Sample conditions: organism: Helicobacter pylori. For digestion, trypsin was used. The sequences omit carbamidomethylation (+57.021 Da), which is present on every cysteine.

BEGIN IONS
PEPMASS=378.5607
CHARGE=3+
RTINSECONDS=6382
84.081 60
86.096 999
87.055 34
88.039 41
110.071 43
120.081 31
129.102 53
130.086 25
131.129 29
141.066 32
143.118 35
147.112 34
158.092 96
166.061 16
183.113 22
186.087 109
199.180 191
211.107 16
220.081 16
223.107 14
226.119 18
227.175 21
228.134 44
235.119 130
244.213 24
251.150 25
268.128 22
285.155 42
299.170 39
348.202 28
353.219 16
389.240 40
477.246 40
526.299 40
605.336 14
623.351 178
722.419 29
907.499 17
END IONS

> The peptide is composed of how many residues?
The peptide has 10 residues.

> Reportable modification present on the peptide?
Modifications to report: none.

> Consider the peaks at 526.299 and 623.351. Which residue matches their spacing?
Between the peaks lies a gap of 97.052, matching proline (P), for which the residue mass is 97.053.

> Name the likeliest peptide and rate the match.
* LLNAVPHLEK | very strong, 99%

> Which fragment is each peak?
147.112 → y1
389.240 → y3
526.299 → y4
623.351 → y5
722.419 → y6
907.499 → y8
227.175 → b2
129.102 → y1-H2O
130.086 → y1-NH3
605.336 → y5-H2O
199.180 → a2
158.092 → internal NA-CO
186.087 → internal NA
228.134 → internal LN
235.119 → internal PH
251.150 → internal HL
285.155 → internal NAV
299.170 → internal LNA
348.202 → internal PHL
477.246 → internal PHLE
84.081 → imm K-NH3
86.096 → imm L/I
87.055 → imm N
110.071 → imm H